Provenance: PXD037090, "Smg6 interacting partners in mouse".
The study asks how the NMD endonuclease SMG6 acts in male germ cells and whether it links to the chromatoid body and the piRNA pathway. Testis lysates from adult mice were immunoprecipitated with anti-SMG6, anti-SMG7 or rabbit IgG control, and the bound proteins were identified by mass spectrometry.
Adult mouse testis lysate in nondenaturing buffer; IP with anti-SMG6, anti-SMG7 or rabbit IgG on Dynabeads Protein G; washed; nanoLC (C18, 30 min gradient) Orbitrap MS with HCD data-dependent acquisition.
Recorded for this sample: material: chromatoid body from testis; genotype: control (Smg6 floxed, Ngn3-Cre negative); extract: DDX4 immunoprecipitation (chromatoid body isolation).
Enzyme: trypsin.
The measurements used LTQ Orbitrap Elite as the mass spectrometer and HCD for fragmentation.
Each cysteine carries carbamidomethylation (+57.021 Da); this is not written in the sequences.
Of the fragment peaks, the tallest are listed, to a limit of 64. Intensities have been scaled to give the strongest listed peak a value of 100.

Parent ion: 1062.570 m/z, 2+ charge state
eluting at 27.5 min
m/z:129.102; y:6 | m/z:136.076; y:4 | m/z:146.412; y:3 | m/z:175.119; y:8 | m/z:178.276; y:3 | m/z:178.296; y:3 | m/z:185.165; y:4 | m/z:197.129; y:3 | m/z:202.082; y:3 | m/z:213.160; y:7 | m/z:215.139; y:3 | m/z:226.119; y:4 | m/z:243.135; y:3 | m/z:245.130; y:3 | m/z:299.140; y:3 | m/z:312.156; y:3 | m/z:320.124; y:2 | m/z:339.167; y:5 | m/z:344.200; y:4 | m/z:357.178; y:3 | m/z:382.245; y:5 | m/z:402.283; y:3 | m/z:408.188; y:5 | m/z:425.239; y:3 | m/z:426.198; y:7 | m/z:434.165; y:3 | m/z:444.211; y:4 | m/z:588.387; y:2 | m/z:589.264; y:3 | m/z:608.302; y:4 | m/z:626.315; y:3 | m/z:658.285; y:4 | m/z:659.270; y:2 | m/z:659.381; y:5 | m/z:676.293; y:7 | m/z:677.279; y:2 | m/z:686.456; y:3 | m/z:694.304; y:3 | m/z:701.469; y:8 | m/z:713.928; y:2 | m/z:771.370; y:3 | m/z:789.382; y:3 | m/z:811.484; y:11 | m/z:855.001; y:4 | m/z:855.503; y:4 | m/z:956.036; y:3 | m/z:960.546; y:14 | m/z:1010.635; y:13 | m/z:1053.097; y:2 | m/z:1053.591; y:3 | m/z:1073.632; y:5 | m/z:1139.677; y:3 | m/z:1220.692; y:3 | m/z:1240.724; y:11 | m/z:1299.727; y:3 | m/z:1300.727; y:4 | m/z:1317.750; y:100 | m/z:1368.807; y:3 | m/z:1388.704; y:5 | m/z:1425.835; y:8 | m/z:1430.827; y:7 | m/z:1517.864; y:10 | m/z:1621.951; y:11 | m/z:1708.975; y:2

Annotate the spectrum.
Y immonium 136.08
y1 175.12
internal NS 202.08
a2 215.14
b2 243.14
internal PF 245.13
b3-18 339.17
b3 357.18
y3 402.28
b4-18 426.20
b4 444.21
y5 588.39
b5-18 589.26
y12^2 659.38
b6-18 676.29
b6-17 677.28
b6 694.30
y6 701.47
b7-18 789.38
y9 960.55
y10 1073.63
y11 1220.69
y12-18 1299.73
y12-17 1300.73
y12 1317.75
y13 1430.83
y14 1517.86

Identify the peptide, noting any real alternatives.
ELNSYSIPFLGSDISVVKR (99%)
Probably co-isolated: VLMASPVGKTEPQVLATLLR [z=2] - b2 213.16, b3 344.20, y6 686.46, y9 1010.64, y10 1139.68, y11 1240.72, y13 1425.84